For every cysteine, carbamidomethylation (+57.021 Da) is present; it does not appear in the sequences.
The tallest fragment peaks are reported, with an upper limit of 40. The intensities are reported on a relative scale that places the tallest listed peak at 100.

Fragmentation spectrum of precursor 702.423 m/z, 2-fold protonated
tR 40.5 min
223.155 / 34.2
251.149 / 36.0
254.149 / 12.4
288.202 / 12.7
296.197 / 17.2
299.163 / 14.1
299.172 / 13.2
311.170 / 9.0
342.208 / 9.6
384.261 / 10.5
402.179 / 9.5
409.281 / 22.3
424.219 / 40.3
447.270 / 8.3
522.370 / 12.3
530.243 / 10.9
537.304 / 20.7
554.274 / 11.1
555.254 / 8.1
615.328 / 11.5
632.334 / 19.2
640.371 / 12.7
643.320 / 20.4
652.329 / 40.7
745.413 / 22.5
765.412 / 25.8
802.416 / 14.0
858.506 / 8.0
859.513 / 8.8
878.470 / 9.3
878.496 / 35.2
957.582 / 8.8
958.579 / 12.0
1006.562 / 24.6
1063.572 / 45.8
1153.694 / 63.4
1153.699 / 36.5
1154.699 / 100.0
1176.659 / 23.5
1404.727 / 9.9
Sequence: HIPVVLITALDGR - fairly high, 90%
Modified residues: none
Elemental formula: C64H110N18O17
Theoretical neutral mass: 1402.8296 Da
Bonds covered: 5 of 12
Source protein: Response regulator PleD (pleD, B8GZM2)
Organism: Caulobacter vibrioides
Precursor neutral mass: 1402.831 Da
Matched peaks:
a2: 223.155
b2: 251.149
internal-PVV: 296.197
internal-IPVV: 409.281
b4: 447.270
y6: 632.334
y7: 745.413
y8: 858.506
y8 iso1: 859.513
y9: 957.582
y11: 1153.694
b11-18: 1154.699

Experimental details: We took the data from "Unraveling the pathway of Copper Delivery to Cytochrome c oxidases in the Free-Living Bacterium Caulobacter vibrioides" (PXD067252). The sample under study is from Caulobacter vibrioides NA1000. Sample conditions: strain: NA1000; material: whole cells. Proteolysis was carried out with trypsin. Spectra were acquired on timsTOF Pro.